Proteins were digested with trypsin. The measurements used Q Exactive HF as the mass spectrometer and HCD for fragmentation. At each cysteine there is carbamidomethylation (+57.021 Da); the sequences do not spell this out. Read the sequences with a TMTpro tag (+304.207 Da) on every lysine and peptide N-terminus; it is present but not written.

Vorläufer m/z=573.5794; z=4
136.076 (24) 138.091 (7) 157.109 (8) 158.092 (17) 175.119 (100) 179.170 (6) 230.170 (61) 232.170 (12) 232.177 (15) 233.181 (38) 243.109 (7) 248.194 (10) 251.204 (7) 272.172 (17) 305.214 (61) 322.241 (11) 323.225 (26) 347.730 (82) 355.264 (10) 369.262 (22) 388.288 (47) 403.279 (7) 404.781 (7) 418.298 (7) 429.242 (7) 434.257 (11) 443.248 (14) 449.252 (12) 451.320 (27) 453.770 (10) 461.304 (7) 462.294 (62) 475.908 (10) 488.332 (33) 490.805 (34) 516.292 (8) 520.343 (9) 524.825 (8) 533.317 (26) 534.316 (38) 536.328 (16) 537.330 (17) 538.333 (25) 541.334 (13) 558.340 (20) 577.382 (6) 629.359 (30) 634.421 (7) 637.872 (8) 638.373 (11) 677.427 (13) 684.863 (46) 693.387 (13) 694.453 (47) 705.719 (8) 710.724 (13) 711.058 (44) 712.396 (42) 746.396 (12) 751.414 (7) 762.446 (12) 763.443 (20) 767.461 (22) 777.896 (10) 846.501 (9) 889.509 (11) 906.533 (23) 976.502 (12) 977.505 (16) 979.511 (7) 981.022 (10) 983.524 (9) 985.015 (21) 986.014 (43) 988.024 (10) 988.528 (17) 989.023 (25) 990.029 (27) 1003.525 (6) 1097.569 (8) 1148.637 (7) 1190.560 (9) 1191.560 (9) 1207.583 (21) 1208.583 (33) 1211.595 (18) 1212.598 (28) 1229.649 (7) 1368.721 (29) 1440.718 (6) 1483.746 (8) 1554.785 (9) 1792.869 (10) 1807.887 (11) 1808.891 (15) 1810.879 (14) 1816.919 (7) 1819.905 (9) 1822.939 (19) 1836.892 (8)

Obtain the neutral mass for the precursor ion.
The calculation (m/z − 1.00728) × 4 returns 2290.288 Da.

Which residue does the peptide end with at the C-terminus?
Arginine, symbol R.

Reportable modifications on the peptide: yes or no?
Nope.

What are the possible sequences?
KADGYNQPDSKR
Confidence in the match: confident, 99%
Other candidates: -

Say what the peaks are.
y1 at 175.119, y3^2 at 347.730, b3^2 at 462.294, cleaved tag at 305.214, y3 at 694.453, y9^2 at 684.863, b4^2 at 490.805, b6^2 at 629.359, y9 at 1368.721, Y immonium at 136.076, y5 at 906.533, b1^2 at 369.262, y1-17 at 158.092, b7^2 at 693.387, y3-17 at 677.427, y5-17 at 889.509, y11^2 at 777.896, y5^2 at 453.770, y11 at 1554.785, y1-18 at 157.109, y10 at 1483.746, b2^2 at 404.781, y7 at 1148.637

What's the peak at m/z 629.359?
m/z 629.359 is labelled b6^2, which refers to the first 6 residues (KADGYN), charge 2+.

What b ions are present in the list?
b1, b2, b3, b4, b6 and b7.